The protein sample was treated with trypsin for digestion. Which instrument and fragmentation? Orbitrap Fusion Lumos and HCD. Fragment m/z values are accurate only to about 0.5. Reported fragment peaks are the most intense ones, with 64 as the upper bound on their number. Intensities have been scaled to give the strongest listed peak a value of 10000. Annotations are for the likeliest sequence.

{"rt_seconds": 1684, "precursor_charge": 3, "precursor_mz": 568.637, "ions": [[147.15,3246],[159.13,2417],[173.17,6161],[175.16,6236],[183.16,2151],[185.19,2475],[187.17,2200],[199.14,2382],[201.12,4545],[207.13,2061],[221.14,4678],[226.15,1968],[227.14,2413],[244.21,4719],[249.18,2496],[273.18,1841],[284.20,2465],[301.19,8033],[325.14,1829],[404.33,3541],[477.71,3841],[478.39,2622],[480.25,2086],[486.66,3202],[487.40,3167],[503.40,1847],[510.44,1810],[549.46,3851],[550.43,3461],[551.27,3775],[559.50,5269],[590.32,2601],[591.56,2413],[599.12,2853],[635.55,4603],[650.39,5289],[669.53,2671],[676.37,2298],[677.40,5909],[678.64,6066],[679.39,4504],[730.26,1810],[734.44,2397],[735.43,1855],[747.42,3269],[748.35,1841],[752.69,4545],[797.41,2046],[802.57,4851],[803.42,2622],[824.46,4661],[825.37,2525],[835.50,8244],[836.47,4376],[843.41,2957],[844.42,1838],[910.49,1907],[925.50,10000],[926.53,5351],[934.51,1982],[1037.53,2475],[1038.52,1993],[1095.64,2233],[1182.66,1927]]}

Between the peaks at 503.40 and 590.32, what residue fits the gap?
A residue mass of 87.03, that of serine (S), matches the observed gap of 86.92.

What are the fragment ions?
147.15: y1, 404.33: y3, 503.40: y4, 590.32: y5, 677.40: y6, 824.46: y7, 925.50: y8, 1095.64: y10, 1182.66: y11, 635.55: y12^2+, 678.64: y13^2+, 752.69: y14^2+, 201.12: b2, 183.16: b2-H2O, 173.17: a2, 825.37: y7 iso1, 926.53: y8 iso1

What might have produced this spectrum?
VTFSSSGITFSSVTRK
Match confidence: secure, 99%

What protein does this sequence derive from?
Junctional adhesion molecule A (F11r, O88792), residues 86 to 101.

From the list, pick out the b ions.
b2.

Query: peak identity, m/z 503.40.
mz=503.40; ion=y4; description=the last 4 residues (VTRK), charge 1+

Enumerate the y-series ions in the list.
y1, y3, y4, y5, y6, y7, y8, y10, y11, y12, y13 and y14.